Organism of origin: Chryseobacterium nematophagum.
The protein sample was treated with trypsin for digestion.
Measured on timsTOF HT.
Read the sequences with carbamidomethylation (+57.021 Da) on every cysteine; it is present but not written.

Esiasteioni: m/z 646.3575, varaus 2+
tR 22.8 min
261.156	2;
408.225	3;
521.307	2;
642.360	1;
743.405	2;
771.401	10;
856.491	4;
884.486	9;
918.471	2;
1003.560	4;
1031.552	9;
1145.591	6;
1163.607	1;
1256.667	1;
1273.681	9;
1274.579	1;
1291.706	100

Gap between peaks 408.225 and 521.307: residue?
The distance between the peaks is 113.082, which fits the residue mass of leucine or isoleucine (L/I), 113.084.

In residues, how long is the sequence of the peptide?
The peptide has 10 residues.

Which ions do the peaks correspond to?
1291.71 is precursor, 771.40 is b6, 1031.55 is b8, 884.49 is b7, 1145.59 is b9, 856.49 is a7, 1003.56 is a8, 408.23 is y3, 743.41 is a6, 521.31 is y4, 261.16 is y2, 642.36 is b5

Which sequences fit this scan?
RKEEVEIFNK, 99%